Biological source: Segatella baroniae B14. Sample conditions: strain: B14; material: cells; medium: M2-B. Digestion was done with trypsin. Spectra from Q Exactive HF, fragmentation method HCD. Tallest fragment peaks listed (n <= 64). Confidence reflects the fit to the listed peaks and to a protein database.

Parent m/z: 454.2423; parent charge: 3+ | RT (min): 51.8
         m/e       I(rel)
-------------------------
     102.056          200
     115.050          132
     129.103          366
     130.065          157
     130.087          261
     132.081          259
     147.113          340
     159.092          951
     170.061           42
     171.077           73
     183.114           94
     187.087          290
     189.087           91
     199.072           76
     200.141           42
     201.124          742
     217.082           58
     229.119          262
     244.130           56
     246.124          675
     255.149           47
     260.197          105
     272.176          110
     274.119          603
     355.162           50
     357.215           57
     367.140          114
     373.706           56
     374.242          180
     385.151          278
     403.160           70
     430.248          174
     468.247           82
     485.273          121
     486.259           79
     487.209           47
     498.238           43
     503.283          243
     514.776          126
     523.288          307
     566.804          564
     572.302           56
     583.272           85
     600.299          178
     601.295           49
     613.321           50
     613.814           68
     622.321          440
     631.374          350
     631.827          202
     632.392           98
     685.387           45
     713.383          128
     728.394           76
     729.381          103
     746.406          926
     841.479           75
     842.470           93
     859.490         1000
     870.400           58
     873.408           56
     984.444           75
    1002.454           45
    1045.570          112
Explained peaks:
* 147.11 = y_1 +K
* 260.20 = y_2 +L
* 374.24 = y_3 +N
* 503.28 = y_4 +E
* 631.37 = y_5 +K
* 746.41 = y_6 +D
* 373.71 = y_6²⁺
* 859.49 = y_7 +L
* 430.25 = y_7²⁺
* 1045.57 = y_8 +W
* 523.29 = y_8²⁺
* 566.80 = y_9²⁺ +S
* 229.12 = b_2 +VE
* 129.10 = y_1-H2O
* 130.09 = y_1-NH3
* 357.22 = y_3-NH3
* 485.27 = y_4-H2O
* 486.26 = y_4-NH3
* 728.39 = y_6-H2O
* 729.38 = y_6-NH3
* 841.48 = y_7-H2O
* 842.47 = y_7-NH3
* 514.78 = y_8-NH3²⁺
* 622.32 = y_10-H2O²⁺
* 201.12 = a_2
* 189.09 = int ES-CO
* 199.07 = int ES-H2O
* 217.08 = int ES
* 244.13 = int DK
* 246.12 = int SW-CO
* 274.12 = int SW
* 385.15 = int ESW-H2O
* 403.16 = int ESW
* 102.06 = immonium E
* 159.09 = immonium W
Proposed peptides:
1) VESWLDKENLK | secure, 99%
Error: +1.2 ppm
Matched intensity: 79%
Neutral mass: 1359.705 Da
Stretches of unproven order: V1-E2